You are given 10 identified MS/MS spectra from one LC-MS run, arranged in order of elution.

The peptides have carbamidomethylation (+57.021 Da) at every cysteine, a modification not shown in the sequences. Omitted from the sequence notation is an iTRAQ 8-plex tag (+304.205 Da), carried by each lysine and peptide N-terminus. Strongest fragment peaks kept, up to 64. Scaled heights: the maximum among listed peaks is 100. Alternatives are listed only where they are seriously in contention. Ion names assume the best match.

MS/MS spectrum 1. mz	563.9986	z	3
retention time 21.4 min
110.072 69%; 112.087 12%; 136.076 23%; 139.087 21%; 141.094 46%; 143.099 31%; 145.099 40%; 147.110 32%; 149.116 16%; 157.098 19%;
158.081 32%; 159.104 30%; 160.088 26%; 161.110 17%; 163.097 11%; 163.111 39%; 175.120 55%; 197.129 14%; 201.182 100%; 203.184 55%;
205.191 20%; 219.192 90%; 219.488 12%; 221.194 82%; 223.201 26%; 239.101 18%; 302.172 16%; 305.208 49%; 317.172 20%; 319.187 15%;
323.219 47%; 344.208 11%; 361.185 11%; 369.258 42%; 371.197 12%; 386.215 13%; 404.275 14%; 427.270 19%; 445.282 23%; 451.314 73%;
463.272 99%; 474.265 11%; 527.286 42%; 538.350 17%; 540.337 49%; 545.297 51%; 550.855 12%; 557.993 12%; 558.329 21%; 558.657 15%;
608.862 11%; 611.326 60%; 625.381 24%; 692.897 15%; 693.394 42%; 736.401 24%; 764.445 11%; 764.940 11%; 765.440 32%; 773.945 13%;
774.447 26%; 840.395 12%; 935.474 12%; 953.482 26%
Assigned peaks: 175.12 y1 | 361.19 y3 | 474.27 y4 | 611.33 y5 | 840.40 y7 | 953.48 y8 | 369.26 b1²⁺ | 540.34 b4²⁺ | 608.86 b5²⁺ | 935.47 y8-H2O | 557.99 precursor-H2O³⁺ | 558.33 precursor-NH3³⁺ | 110.07 Imm-H | 112.09 Imm-R-NH3
Best match: KINDHLGER (99%)
Formula: C59[13C]14H124N22[15N]2O21; Backbone bonds with an ion: 6 of 8; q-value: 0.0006; Protein match: Chloride intracellular channel (C7M84_019937, A0A423SDD3); Order not shown by the fragments: N3-D4, G7-E8

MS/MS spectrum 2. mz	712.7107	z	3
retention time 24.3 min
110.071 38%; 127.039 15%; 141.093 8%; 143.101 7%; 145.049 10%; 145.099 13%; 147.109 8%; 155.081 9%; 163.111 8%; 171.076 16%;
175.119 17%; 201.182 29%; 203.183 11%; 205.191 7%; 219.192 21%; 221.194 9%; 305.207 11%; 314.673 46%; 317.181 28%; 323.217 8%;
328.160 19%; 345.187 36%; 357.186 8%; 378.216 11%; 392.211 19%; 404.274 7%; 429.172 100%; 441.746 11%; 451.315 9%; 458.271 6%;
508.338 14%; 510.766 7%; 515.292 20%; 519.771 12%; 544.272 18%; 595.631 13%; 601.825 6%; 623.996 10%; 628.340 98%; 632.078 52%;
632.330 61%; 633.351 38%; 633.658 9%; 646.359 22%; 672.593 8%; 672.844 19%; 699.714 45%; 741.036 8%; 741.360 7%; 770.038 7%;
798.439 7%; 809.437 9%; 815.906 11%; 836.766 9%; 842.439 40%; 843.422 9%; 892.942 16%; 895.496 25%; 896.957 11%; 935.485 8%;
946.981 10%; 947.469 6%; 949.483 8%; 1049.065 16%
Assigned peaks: 451.32 y1 | 508.34 y2 | 646.36 b3 | 392.21 b4²⁺ | 441.75 b5²⁺ | 949.48 y6-H2O | 628.34 b3-H2O | 314.67 b3-H2O²⁺ | 519.77 b7-H2O²⁺ | 110.07 Imm-H
Best match: FGHHVSSIETNDGK (90%)
Formula: C79[13C]14H146N26[15N]2O29; Backbone bonds with an ion: 5 of 13; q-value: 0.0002; Protein match: Putative renalase isoform X2 (C7M84_020835, A0A423SB07); Order not shown by the fragments: F1-H3, S6-D12

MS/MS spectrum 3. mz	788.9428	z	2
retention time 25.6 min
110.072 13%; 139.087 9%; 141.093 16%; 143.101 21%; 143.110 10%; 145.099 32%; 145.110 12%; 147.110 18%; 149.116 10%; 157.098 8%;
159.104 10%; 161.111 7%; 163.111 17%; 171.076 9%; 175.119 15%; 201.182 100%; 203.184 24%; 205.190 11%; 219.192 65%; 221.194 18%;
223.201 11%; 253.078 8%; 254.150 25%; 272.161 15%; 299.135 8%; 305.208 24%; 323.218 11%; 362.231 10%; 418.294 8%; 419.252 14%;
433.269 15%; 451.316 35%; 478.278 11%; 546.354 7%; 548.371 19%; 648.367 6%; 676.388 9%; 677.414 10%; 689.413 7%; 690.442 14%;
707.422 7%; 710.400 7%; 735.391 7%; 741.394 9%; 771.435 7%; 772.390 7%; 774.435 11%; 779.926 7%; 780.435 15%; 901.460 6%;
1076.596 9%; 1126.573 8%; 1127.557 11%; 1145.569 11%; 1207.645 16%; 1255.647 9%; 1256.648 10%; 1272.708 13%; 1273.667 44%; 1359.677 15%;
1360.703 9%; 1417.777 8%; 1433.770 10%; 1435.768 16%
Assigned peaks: 451.32 y1 | 419.25 b1 | 648.37 b3 | 735.39 b4 | 1126.57 b7 | 779.93 precursor-H2O²⁺ | 780.44 precursor-NH3²⁺
Best match: NTQSIYDK (90%)
Formula: C55[13C]14H113N17[15N]2O22; Backbone bonds with an ion: 4 of 7; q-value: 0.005; Protein match: NADH dehydrogenase [ubiquinone] 1 alpha subcomplex subunit 8 (C7M84_012764, A0A423SXZ4); Order not shown by the fragments: T2-Q3, I5-D7

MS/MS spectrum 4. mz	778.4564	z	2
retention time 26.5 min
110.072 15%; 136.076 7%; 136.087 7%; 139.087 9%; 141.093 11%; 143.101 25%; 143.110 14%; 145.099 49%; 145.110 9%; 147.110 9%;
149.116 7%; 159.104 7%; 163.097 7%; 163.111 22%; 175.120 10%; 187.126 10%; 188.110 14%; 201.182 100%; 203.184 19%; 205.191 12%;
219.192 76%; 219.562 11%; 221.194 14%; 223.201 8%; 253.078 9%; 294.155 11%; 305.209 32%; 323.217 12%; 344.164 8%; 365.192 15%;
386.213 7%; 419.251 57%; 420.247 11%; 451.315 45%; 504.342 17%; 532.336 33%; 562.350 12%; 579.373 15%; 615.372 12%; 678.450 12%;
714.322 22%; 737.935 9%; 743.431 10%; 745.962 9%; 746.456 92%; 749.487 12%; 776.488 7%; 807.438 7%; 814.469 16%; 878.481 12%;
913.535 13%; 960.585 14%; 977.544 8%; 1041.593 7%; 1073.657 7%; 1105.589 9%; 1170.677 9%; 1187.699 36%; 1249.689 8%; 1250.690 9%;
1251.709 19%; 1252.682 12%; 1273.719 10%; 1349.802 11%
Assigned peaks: 451.32 y1 | 579.37 y2 | 678.45 y3 | 749.49 y4 | 419.25 b1 | 532.34 b2 | 807.44 b4 | 878.48 b5 | 977.54 b6 | 1105.59 b7 | 562.35 y2-NH3 | 1073.66 y7-CH4SO | 615.37 b3-CH4SO | 743.43 b4-CH4SO | 814.47 b5-CH4SO | 913.54 b6-CH4SO | 1041.59 b7-CH4SO | 504.34 a2 | 746.46 precursor-CH4SO²⁺
Best match: NIM[Oxidation]QAVQK (99%)
Formula: C53[13C]14H118N18[15N]2O19S; Backbone bonds with an ion: 6 of 7; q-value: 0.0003; Protein match: Reticulon-like protein (C7M84_004847, A0A3R7M9D9); Order not shown by the fragments: M3-Q4

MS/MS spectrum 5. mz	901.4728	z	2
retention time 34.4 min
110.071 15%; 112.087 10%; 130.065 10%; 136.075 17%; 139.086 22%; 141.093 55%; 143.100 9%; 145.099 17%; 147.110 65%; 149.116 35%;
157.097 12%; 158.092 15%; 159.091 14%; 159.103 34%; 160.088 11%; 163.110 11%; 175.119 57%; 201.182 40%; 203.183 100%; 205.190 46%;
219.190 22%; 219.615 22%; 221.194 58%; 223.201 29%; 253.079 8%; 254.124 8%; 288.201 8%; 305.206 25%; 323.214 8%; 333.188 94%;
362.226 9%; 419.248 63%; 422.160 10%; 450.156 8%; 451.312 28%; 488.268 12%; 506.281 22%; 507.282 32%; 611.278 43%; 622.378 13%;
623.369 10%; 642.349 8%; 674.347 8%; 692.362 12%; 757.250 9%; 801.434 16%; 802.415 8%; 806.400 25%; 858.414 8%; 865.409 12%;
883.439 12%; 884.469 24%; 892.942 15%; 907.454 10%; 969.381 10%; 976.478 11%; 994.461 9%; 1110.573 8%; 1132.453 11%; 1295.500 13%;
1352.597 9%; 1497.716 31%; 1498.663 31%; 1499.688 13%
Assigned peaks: 451.31 y1 | 622.38 y3 | 1110.57 y7 | 419.25 b1 | 506.28 b2 | 692.36 b3 | 806.40 b4 | 907.45 b5 | 994.46 b6 | 488.27 b2-H2O | 674.35 b3-H2O | 976.48 b6-H2O | 892.94 precursor-NH3²⁺ | 159.09 Imm-W | 305.21 whole tag
Best match: NSWNTSWGNK (99%)
Formula: C66[13C]14H120N22[15N]2O23; Backbone bonds with an ion: 8 of 9; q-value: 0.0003; Order not shown by the fragments: G8-N9

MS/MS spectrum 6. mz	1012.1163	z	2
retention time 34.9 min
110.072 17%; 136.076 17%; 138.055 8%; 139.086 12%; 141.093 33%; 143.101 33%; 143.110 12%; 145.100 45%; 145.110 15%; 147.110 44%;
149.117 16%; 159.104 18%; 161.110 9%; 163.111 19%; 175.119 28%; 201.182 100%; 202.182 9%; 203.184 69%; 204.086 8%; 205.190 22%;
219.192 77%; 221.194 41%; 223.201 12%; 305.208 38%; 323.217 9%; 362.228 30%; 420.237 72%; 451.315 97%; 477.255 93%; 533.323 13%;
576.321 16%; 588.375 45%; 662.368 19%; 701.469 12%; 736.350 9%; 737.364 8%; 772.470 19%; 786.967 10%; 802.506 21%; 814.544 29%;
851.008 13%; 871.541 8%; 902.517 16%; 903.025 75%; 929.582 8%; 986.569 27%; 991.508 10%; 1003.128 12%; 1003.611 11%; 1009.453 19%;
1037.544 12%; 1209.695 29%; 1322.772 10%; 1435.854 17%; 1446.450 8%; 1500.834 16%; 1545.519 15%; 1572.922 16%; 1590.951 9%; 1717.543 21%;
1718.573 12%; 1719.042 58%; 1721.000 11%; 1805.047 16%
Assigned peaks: 451.32 y1 | 588.38 y2 | 701.47 y3 | 814.54 y4 | 929.58 y5 | 802.51 y8²⁺ | 420.24 b1 | 533.32 b2 | 662.37 b3 | 1209.70 b5 | 1322.77 b6 | 1435.85 b7 | 1572.92 b8 | 786.97 b8²⁺ | 1003.13 precursor-H2O²⁺ | 1003.61 precursor-NH3²⁺ | 110.07 Imm-H
Best match: DIEKDLLHK (99%)
Formula: C70[13C]21H155N22[15N]3O25; Backbone bonds with an ion: 8 of 8; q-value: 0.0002; Protein match: Enoyl-CoA delta isomerase 2 (C7M84_006461, A0A423TEU8); Order not shown by the fragments: none

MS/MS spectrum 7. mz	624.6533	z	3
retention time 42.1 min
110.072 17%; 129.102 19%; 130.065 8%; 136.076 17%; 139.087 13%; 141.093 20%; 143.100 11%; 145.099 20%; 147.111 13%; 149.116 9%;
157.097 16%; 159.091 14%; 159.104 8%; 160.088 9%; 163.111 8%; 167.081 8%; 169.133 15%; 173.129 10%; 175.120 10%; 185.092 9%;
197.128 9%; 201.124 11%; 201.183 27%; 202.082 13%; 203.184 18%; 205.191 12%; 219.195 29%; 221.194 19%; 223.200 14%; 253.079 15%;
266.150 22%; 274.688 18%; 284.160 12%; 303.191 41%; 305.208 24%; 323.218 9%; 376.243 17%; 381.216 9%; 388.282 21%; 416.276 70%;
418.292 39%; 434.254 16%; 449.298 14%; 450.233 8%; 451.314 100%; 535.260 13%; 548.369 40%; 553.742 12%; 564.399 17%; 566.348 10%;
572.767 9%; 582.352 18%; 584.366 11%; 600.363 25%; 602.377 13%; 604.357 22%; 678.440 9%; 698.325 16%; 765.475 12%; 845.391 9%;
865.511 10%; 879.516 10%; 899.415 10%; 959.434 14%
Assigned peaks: 451.31 y1 | 548.37 y2 | 274.69 y2²⁺ | 535.26 b2 | 698.33 b3 | 845.39 b4 | 959.43 b5 | 602.38 y3-NH3 | 136.08 Imm-Y | 305.21 whole tag
Best match: DDYFNM[Oxidation]FAPK (99%)
Formula: C72[13C]14H126N18[15N]2O24S; Backbone bonds with an ion: 6 of 9; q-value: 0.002; Protein match: Putative leupaxin isoform X1 (C7M84_023725, A0A3R7QYB5); Order not shown by the fragments: D1-D2, M6-A8

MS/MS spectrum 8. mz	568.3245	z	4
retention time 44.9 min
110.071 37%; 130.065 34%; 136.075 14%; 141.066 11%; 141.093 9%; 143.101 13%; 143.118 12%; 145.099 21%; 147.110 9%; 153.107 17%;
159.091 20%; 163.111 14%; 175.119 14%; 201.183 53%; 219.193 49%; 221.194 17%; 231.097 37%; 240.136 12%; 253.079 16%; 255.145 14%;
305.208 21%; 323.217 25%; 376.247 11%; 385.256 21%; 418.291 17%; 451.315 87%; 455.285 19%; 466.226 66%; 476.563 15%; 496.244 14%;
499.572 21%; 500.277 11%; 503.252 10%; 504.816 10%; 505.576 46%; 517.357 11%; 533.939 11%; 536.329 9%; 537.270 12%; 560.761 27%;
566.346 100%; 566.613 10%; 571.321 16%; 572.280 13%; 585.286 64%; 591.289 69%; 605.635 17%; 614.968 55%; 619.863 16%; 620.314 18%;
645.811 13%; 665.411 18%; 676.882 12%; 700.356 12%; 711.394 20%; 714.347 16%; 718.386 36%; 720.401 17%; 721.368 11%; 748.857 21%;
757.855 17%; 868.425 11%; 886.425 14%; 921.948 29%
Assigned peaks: 175.12 y1 | 385.26 y3 | 500.28 y4 | 571.32 y5 | 718.39 y6 | 455.29 b3²⁺ | 504.82 b4²⁺ | 619.86 b6²⁺ | 676.88 b7²⁺ | 720.40 b8²⁺ | 255.15 y2-NH3 | 711.39 b8-H2O²⁺
Best match: GKDVTENSIFADLPR (90%)
Formula: C86[13C]14H164N26[15N]2O31; Backbone bonds with an ion: 10 of 14; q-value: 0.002; Protein match: Cysteine--tRNA ligase, cytoplasmic (C7M84_014394, A0A3R7QHD6); Order not shown by the fragments: G1-D3, T5-E6, L13-P14

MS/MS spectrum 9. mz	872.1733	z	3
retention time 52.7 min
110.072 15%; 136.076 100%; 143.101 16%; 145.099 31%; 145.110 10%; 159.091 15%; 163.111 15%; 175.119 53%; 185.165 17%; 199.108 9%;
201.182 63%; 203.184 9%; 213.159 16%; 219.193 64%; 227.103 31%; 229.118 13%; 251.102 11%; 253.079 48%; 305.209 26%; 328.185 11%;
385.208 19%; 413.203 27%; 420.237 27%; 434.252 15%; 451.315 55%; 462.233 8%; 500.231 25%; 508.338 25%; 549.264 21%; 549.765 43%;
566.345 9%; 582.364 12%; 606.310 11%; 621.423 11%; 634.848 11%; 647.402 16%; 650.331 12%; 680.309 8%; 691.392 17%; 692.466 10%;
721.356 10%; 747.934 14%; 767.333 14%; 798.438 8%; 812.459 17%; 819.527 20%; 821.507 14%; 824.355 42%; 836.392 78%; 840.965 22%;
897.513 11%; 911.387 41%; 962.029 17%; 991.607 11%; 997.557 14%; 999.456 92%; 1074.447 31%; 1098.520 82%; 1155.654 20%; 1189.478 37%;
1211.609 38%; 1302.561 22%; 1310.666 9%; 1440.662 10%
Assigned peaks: 451.32 y1 | 508.34 y2 | 621.42 y3 | 692.47 y4 | 821.51 y5 | 991.61 y7 | 420.24 b1 | 634.85 b6²⁺ | 691.39 b7²⁺ | 747.93 b8²⁺ | 812.46 b9²⁺ | 840.97 b10²⁺ | 897.51 b11²⁺ | 962.03 b12²⁺ | 997.56 b13²⁺
Best match: DTGEKELLEGIEALGK (98%)
Formula: C94[13C]21H196N27[15N]3O37; Backbone bonds with an ion: 11 of 15; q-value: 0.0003; Protein match: LEM domain-containing protein (C7M84_003704, A0A3R7MIQ5); Order not shown by the fragments: T2-E6
Probable second peptide in the scan: ETDADYVLVLDYSGSMSTADR (3+, m/z 871.42): 175.12 y1 | 462.23 y4 | 549.26 y5 | 650.33 b3 | 767.33 y7 | 824.36 y8 | 836.39 b5 | 911.39 y9 | 999.46 b6 | 1074.45 y10 | 1098.52 b7 | 1189.48 y11 | 1211.61 b8 | 1302.56 y12

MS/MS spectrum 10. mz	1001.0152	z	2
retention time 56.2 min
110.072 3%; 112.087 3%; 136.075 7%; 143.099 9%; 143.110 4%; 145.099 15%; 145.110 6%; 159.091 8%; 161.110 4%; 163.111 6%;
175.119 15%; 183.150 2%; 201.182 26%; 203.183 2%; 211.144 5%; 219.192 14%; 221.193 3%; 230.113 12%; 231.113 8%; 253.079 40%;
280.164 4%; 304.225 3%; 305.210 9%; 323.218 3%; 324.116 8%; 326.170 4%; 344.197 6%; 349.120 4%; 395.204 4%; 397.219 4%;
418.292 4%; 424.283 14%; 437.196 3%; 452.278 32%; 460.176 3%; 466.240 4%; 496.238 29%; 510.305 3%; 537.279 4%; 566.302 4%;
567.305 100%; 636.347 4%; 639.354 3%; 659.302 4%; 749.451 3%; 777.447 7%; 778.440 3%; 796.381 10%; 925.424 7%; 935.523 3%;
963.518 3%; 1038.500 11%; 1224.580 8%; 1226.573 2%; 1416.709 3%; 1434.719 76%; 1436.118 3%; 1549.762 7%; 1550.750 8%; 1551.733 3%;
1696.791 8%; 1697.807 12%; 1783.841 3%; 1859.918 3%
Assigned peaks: 175.12 y1 | 395.20 y3 | 466.24 y4 | 537.28 y5 | 636.35 y6 | 796.38 y7 | 925.42 y8 | 1038.50 y9 | 1224.58 y10 | 1434.72 y12 | 1549.76 y13 | 452.28 b1 | 567.31 b2 | 777.45 b4 | 963.52 b5 | 1416.71 y12-H2O | 424.28 a1 | 749.45 a4 | 935.52 a5 | 183.15 int. PL-CO | 211.14 int. PL | 326.17 int. DPL | 510.31 int. PLWL | 639.35 int. PLWLE | 112.09 Imm-R-NH3 | 136.08 Imm-Y | 159.09 Imm-W | 305.21 whole tag
Best match: FDPLWLECVAAGYR (99%)
Formula: C86[13C]7H137N22[15N]O24S; Backbone bonds with an ion: 11 of 13; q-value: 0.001; Protein match: Proteasome subunit beta (C7M84_015841, A0A423SPQ8); Order not shown by the fragments: P3-L4, G12-Y13

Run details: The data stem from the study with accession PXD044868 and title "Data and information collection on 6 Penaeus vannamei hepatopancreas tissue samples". The origin of the sample is Penaeus vannamei. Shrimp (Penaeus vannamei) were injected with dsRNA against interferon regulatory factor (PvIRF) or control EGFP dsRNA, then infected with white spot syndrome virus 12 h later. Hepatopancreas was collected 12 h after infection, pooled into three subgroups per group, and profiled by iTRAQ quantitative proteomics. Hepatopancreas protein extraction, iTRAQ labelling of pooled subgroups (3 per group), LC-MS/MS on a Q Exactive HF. Conditions of this sample: material: hepatopancreas; treatment: white spot syndrome virus infection; time: 12 h post infection. Proteolysis: trypsin. Measurements were performed with Q Exactive HF as the instrument.